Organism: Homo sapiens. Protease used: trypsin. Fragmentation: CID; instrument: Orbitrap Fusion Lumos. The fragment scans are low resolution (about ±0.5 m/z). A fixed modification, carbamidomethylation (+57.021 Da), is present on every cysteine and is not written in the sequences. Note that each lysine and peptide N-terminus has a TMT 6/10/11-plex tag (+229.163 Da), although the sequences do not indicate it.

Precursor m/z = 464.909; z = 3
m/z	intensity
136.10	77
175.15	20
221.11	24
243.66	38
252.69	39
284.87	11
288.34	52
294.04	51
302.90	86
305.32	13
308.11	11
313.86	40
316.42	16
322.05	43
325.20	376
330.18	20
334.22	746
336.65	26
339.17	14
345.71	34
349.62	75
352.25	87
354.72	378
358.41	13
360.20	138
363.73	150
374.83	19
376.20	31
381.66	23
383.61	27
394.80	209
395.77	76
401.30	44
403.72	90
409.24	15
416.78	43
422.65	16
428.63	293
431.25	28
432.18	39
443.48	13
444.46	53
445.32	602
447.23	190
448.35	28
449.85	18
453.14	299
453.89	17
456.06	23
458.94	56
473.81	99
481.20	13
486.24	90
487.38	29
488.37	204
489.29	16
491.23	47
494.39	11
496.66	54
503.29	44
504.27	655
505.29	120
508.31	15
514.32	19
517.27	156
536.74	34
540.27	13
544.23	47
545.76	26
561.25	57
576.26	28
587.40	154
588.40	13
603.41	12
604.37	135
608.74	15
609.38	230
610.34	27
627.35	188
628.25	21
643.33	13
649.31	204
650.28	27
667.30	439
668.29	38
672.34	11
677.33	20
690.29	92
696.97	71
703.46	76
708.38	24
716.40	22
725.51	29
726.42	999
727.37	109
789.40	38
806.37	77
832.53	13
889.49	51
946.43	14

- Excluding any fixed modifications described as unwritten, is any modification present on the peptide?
  No.

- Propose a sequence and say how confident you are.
  1. FYSVYGSGQR [near certain]

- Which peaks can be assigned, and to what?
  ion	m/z
imm. Y	136.10
y_5^2+	252.69
y_6-H2O^2+	325.20
y_6^2+	334.22
y_3	360.20
b_4^2+	363.73
b_5^2+	445.32
y_4	447.23
y_4 13C	448.35
b_6^2+	473.81
y_5-H2O	486.24
y_5-H2O 13C	487.38
y_5	504.27
y_5 13C	505.29
b_7^2+	517.27
b_8^2+	545.76
b_3-H2O	609.38
b_3-H2O 13C	610.34
b_3	627.35
b_3 13C	628.25
y_6-H2O	649.31
y_6	667.30
y_6 13C	668.29
b_4-H2O	708.38
b_4	726.42
b_4 13C	727.37
b_5	889.49

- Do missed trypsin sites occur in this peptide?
  It has none.

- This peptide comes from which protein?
  Small ribosomal subunit protein mS23 (MRPS23, Q9Y3D9), residues 74 to 83.

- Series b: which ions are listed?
  b3, b4, b5, b6, b7 and b8.